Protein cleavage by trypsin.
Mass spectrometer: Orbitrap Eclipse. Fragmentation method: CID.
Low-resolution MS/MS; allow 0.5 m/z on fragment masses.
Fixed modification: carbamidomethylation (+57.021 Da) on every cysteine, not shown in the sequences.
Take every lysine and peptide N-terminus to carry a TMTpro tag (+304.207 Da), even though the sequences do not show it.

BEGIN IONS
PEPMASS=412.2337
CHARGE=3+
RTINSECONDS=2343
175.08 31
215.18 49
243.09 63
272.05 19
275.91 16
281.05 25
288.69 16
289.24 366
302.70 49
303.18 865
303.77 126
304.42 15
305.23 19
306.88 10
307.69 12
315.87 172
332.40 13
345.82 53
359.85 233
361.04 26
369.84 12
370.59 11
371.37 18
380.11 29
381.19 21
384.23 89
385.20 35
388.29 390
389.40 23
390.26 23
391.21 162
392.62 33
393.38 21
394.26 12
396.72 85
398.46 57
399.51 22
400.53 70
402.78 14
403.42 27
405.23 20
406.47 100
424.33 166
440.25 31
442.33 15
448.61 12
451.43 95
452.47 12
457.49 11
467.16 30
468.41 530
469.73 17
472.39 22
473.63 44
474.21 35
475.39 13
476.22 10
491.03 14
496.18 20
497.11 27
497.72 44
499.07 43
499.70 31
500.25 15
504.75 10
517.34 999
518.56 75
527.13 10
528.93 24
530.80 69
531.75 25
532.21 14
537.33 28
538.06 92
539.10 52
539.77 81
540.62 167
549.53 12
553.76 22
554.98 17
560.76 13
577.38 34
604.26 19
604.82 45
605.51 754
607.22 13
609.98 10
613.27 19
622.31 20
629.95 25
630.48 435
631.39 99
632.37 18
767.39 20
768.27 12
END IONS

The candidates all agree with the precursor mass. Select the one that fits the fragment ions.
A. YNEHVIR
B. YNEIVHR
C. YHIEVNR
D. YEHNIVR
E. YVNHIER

Option: C; peptide: YHIEVNR. Matching the b and y ions to the spectrum gives 8 for A, 5 for B, 15 for C, 6 for D and 6 for E.

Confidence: 99%
What each peak is: y2 (289.24); b2++ (303.18); y5++ (315.87); b3++ (359.85); y6++ (384.23); y3 (388.29); y3 isotope (389.40); precursor-H2O+++ (406.47); b4++ (424.33); b1 (468.41); y4 (517.34); a2 (577.38); b2 (605.51); y5 (630.48); y5 isotope (631.39)